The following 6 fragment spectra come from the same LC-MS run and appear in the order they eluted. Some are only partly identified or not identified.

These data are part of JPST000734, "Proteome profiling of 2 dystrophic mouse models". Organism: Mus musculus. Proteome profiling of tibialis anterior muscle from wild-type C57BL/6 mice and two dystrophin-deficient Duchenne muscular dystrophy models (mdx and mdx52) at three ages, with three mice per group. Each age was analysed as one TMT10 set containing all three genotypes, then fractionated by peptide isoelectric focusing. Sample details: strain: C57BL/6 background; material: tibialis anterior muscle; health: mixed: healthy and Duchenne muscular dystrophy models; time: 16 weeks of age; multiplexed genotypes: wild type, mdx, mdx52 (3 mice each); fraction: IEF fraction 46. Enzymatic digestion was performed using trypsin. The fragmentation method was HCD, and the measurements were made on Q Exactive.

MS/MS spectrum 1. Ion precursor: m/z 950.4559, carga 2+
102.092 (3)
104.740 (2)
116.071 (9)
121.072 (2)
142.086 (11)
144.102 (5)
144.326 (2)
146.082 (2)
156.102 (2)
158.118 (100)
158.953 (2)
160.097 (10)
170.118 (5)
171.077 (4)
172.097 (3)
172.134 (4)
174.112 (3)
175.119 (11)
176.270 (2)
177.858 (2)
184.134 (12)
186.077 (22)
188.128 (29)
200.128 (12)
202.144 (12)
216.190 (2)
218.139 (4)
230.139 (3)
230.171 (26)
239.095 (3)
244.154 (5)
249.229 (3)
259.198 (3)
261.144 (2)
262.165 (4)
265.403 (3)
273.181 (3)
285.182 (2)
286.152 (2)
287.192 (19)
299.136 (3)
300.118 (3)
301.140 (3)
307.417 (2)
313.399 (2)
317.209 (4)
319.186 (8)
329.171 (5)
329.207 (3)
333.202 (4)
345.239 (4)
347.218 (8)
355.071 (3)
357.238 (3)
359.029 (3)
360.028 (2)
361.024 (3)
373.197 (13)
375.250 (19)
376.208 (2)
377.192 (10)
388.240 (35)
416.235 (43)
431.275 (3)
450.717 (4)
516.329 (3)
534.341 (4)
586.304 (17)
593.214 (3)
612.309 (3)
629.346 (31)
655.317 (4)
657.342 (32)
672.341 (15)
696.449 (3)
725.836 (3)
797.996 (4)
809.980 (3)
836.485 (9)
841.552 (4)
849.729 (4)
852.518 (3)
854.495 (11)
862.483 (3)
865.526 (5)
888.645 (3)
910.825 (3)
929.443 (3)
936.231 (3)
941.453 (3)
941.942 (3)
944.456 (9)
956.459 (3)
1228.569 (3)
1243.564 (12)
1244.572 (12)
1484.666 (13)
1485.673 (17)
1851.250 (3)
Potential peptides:
  [TMT6plex]-GEP[Oxidation]GAP[Oxidation]GENGTP[Oxidation]GQAGAR (low)
Fragment matches: y1 175.119, cleaved tag 230.171, a1 259.198, y3-NH3 286.152, b1 287.192, int. P[Oxidation]GQ 299.136, int. EP[Oxidation]G 300.118, a2 388.240, b2 416.235, b4 586.304, a5 629.346, y7-NH3 655.317, b5 657.342, y7 672.341, precursor-H2O++ 941.453, precursor-NH3++ 941.942, y10 944.456, b8 956.459, b11 1228.569, y13 1243.564, y13 isotope 1244.572, y16 1484.666, y16 isotope 1485.673

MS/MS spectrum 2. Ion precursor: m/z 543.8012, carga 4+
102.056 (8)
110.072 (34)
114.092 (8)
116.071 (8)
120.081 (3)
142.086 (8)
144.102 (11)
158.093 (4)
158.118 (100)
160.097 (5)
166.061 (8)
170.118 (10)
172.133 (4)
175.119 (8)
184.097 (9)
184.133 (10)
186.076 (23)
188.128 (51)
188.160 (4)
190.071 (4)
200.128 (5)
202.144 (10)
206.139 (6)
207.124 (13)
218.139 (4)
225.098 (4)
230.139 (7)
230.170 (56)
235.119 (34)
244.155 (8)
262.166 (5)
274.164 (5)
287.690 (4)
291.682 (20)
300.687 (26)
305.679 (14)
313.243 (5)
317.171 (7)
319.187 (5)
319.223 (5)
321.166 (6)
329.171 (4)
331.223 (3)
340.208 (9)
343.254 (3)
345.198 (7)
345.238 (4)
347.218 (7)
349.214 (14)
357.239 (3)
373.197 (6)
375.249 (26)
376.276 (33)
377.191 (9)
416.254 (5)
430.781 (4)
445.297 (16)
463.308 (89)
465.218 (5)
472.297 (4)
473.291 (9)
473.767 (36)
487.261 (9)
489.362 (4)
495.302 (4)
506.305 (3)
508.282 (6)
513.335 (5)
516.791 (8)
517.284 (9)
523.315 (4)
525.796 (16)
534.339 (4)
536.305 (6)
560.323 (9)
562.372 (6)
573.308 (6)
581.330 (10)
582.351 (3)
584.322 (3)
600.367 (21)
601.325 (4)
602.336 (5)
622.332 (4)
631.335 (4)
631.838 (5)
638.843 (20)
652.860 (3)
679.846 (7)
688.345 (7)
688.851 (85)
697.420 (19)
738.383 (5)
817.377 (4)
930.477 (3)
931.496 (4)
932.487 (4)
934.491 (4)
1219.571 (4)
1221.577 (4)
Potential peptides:
  [TMT6plex]-DK[TMT6plex]EDSK[Succinyl]DVPHSK[TMT6plex] (medium)
Fragment matches: imm(E) 102.056, imm(H) 110.072, cleaved tag 230.170, y3-H2O++ 291.682, y3++ 300.687, y4-H2O++ 340.208, b1 345.198, y4++ 349.214, y1 376.276, b3++ 416.254, y2-H2O 445.297, y2 463.308, b4++ 473.767, b5-H2O++ 508.282, b5++ 517.284, y3-H2O 582.351, int. K[TMT6plex]ED-H2O 584.322, y3 600.367, int. K[TMT6plex]ED 602.336, b6-H2O++ 622.332, b6++ 631.335, b6++ isotope 631.838, b7-H2O++ 679.846, b7++ 688.851, y4 697.420, b8++ 738.383

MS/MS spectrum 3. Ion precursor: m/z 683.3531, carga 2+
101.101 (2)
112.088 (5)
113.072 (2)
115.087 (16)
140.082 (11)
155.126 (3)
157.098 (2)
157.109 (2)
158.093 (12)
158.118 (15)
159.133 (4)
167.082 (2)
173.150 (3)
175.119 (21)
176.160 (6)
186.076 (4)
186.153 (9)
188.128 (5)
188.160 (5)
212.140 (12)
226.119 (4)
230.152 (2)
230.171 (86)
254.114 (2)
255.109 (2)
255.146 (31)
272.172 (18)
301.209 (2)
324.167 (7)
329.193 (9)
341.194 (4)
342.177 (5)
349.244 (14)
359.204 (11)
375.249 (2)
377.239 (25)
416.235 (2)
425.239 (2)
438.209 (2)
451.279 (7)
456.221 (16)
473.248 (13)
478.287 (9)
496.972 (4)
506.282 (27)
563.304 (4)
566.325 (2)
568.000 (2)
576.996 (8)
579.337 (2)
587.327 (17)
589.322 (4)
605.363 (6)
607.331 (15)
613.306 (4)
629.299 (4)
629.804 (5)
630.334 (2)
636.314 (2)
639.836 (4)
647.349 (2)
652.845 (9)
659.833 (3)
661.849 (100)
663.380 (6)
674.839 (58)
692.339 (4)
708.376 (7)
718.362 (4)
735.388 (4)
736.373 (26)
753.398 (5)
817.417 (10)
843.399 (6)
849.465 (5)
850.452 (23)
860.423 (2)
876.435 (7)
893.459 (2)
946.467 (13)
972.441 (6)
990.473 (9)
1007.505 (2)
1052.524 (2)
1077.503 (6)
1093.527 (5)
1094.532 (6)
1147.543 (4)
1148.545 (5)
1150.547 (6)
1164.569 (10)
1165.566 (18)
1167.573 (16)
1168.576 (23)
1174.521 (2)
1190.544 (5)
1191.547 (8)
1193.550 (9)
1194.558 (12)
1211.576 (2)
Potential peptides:
  [TMT6plex]-FETER[Deamidated]NSPR (medium)
  [TMT6plex]-FETERN[Deamidated]SPR (very low)
Same sequence; the site is what is uncertain.
Fragment matches (top candidate): imm(R-NH3) 112.088, y1-H2O 157.109, y1-NH3 158.093, y1 175.119, cleaved tag 230.171, y2-NH3 255.146, y2 272.172, y3-H2O 341.194, y3-NH3 342.177, a1 349.244, y3 359.204, b1 377.239, y4-NH3 456.221, y4 473.248, a2 478.287, b2 506.282, a3 579.337, b3-H2O 589.322, b3 607.331, y5-NH3 613.306, y5 630.334, precursor-NH3++ 674.839, a4 708.376, b4-H2O 718.362, b4 736.373, y7-NH3 843.399, y7 860.423, b5-NH3 876.435, b5 893.459, y8-NH3 972.441, b6-NH3 990.473, b6 1007.505, b7-NH3 1077.503, b7 1094.532

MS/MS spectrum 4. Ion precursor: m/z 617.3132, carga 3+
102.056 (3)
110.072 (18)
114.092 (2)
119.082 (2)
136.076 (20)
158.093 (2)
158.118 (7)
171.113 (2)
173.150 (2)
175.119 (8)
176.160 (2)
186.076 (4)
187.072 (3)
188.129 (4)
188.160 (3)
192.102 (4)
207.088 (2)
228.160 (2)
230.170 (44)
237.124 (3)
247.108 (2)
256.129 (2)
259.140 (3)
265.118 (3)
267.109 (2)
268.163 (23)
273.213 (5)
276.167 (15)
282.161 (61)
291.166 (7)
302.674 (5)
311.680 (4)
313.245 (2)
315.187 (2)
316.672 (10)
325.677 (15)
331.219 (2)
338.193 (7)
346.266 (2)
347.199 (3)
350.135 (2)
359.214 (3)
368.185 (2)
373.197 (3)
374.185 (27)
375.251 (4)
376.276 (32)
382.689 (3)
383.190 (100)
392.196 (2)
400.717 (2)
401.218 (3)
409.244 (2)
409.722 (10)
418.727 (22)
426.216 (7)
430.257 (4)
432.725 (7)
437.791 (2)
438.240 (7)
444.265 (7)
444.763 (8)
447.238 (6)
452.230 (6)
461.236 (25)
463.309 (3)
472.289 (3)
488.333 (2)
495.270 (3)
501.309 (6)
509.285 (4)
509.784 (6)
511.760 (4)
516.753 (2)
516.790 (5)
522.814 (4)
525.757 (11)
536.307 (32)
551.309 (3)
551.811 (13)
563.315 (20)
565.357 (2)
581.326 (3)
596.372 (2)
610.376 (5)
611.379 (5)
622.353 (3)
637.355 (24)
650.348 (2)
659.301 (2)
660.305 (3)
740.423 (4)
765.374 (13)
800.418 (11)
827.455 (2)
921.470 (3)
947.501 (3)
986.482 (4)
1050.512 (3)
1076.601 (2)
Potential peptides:
  [TMT6plex]-VDHS[Dehydrated]DVGEYTC[Carbamidomethyl]K[TMT6plex] (medium)
  [TMT6plex]-VDHSD[Dehydrated]VGEYTC[Carbamidomethyl]K[TMT6plex] (very low)
  [TMT6plex]-VD[Dehydrated]HSDVGEYTC[Carbamidomethyl]K[TMT6plex] (very low)
Same sequence; the site is what is uncertain.
Fragment matches (top candidate): imm(E) 102.056, imm(H) 110.072, imm(Y) 136.076, int. GE 187.072, int. HS[Dehydrated] 207.088, cleaved tag 230.170, int. YT-CO 237.124, int. YT-H2O 247.108, int. YT 265.118, b3-H2O++ 282.161, b3++ 291.166, b4-H2O++ 316.672, b4++ 325.677, int. GEY 350.135, b5-H2O++ 374.185, y1 376.276, b5++ 383.190, y4-NH3++ 392.196, y4++ 400.717, b6++ 432.725, b2 444.265, b7-H2O++ 452.230, b7++ 461.236, b8-H2O++ 516.753, b8++ 525.757, y2 536.307, b3-H2O 563.315, b3 581.326, a4 622.353, y3 637.355, b4 650.348, b5 765.374, y4 800.418, b7 921.470, y6 986.482, b8 1050.512

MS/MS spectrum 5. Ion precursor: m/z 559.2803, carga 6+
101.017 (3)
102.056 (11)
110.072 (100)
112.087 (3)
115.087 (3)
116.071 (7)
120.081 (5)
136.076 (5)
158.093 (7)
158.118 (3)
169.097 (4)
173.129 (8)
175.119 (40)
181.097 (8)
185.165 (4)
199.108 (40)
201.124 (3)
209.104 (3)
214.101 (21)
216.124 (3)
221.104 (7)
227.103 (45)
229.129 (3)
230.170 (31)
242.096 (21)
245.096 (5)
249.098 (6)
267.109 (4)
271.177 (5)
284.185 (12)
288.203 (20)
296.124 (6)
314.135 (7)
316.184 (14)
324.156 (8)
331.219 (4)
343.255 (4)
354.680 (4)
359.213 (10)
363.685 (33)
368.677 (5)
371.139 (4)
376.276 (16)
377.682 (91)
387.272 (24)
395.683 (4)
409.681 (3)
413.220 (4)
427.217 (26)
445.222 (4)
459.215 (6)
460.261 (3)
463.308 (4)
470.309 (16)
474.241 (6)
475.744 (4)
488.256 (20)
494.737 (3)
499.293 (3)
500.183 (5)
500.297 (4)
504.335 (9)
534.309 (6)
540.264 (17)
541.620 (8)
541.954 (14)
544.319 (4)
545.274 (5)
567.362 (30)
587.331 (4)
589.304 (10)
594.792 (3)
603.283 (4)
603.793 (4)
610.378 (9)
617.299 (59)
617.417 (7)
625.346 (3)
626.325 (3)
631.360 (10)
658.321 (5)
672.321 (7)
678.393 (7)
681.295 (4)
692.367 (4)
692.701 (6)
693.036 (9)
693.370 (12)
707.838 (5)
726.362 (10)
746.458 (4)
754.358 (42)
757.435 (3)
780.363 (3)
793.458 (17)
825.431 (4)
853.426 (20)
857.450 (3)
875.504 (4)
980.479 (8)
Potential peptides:
  [TMT6plex]-EEEHVPEPESIVHREEEHAPEPM[Oxidation]VLR at M+1 (fairly high)
Mods: a TMT 6/10/11-plex tag on the N-terminus and oxidation on M23; Calculated monoisotopic mass: 3348.6248 Da; Backbone bonds with an ion: 13 of 25; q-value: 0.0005; Stretches of unproven order: P8-A19, P20-E21
Fragment matches: imm(E) 102.056, imm(H) 110.072, imm(R-NH3) 112.087, y1-NH3 158.093, int. AP 169.097, int. SI-CO 173.129, y1 175.119, int. PE-CO 199.108, int. SI 201.124, int. HA 209.104, int. PE 227.103, cleaved tag 230.170, int. PM[Oxidation] 245.096, int. EH-H2O 249.098, int. EH 267.109, y2-NH3 271.177, y5-CH4SO++ 284.185, y2 288.203, int. PES-H2O 296.124, int. PES 314.135, y5++ 316.184, int. PEP 324.156, a1 331.219, b1 359.213, b4-H2O++ 368.677, b4++ 377.682, y3 387.272, b5++ 427.217, a2 460.261, y4-CH4SO 470.309, b6++ 475.744, b2 488.256, y4 534.309, b7++ 540.264, y5-CH4SO 567.362, a3 589.304, b3 617.299, y5 631.360, a4 726.362, b4 754.358, y7-CH4SO 793.458, a5 825.431, b5 853.426, y7 857.450

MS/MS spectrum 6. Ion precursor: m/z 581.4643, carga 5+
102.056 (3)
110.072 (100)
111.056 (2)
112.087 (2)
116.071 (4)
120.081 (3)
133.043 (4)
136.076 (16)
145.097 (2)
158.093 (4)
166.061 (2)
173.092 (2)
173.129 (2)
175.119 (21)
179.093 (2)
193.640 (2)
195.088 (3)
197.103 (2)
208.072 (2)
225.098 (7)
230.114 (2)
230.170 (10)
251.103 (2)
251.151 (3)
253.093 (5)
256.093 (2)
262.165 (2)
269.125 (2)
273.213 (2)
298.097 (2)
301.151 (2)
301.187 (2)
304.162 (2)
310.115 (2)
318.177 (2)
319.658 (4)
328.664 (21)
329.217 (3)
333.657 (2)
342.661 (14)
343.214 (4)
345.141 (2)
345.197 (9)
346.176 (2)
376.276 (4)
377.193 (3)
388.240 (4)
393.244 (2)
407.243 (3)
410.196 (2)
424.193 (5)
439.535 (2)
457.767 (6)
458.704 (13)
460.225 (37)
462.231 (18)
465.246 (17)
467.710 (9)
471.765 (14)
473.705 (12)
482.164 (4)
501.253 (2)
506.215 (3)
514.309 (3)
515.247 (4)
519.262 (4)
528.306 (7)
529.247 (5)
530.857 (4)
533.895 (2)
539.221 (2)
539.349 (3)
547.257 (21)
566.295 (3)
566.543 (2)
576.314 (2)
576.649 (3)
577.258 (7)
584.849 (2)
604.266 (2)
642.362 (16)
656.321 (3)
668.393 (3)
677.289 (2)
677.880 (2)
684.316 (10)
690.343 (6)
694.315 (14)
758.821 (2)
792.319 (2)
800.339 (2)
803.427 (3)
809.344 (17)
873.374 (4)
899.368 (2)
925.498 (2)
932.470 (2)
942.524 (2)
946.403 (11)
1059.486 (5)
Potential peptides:
  [TMT6plex]-DDSHYSLC[Carbamidomethyl]HGDTAGVIHDNDFE[Methyl]R (fairly high)
Mods: a TMT 6/10/11-plex tag on the N-terminus, carbamidomethylation on C8 and methylation on E22; Calculated monoisotopic mass: 2902.2779 Da; Precursor mass error: +2.5 ppm; Backbone bonds with an ion: 16 of 22; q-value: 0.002; Stretches of unproven order: L7-C8, H9-D11, T12-G14, N19-D20
Fragment matches: imm(H) 110.072, imm(R-NH3) 112.087, imm(F) 120.081, imm(C(cam)) 133.043, imm(Y) 136.076, int. TA-CO 145.097, y1-NH3 158.093, int. TA 173.092, y1 175.119, int. HG 195.088, int. SH-CO 197.103, int. SH 225.098, int. TAG 230.114, cleaved tag 230.170, int. YS 251.103, int. IH 251.151, int. HD 253.093, int. C[Carbamidomethyl]H 298.097, y2-NH3 301.151, int. HGD 310.115, y2 318.177, b4-H2O++ 333.657, b4++ 342.661, int. GDTA 345.141, b1 345.197, int. GVIH 407.243, b5++ 424.193, b6-H2O++ 458.704, b2 460.225, y3 465.246, b6++ 467.710, y7++ 473.705, int. HDND 482.164, b11+++ 506.215, b7-H2O++ 515.247, a3 519.262, b3-H2O 529.247, b3 547.257, b8++ 604.266, a4 656.321, y5-NH3 677.289, b4 684.316, y5 694.315, b11++ 758.821, y6-NH3 792.319, b12-H2O++ 800.339, y6 809.344, b14++ 873.374, y7 946.403, y8 1059.486